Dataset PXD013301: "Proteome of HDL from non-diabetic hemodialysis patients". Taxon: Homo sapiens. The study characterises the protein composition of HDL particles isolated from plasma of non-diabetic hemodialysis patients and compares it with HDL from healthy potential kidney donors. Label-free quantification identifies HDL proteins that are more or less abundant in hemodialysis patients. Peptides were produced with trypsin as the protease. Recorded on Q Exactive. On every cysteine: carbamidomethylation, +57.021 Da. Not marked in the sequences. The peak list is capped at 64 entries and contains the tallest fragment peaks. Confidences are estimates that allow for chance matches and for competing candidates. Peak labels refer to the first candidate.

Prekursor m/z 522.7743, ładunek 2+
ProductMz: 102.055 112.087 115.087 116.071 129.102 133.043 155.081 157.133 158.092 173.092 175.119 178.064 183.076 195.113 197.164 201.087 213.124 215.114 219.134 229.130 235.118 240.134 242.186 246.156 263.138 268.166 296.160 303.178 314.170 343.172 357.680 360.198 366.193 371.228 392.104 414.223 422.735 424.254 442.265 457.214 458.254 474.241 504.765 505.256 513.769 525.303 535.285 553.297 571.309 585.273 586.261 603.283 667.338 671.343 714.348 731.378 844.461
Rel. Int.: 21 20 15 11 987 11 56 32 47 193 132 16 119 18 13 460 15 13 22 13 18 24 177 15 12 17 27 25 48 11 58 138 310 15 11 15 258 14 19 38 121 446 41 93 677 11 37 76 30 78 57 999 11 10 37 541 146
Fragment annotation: 175.119 y(1), 246.156 y(2), 303.178 y(3), 360.198 y(4), 474.241 y(5), 603.283 y(6), 731.378 y(7), 366.193 y(7)^2, 844.461 y(8), 422.735 y(8)^2, 458.254 y(9)^2, 201.087 b(2), 314.170 b(3), 442.265 b(4), 571.309 b(5), 158.092 y(1)-17, 229.130 y(2)-17, 343.172 y(4)-17, 457.214 y(5)-17, 585.273 y(6)-18, 586.261 y(6)-17, 714.348 y(7)-17, 357.680 y(7)-17^2, 414.223 y(8)-17^2, 183.076 b(2)-18, 296.160 b(3)-18, 424.254 b(4)-18, 553.297 b(5)-18, 667.338 b(6)-18, 102.055 a(1), 173.092 a(2), 513.769 precursor-18^2, 242.186 int LK, 371.228 int LKE, 112.087 imm(R-17)
Putative IDs: {"EALKENGGAR": "99%"}
Modified residues: none
Formula: C42H73N15O16
Calculated monoisotopic mass: 1043.5360 Da
Precursor mass error: -1.8 ppm
Bond coverage: 9 of 9
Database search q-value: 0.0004
Protein match: Apolipoprotein A-I (APOA1, P02647)
Residues: 203-212
Precursor neutral mass: 1043.534 Da
Peptide ends: one end was not made by the enzyme
Residues the ladder does not order: none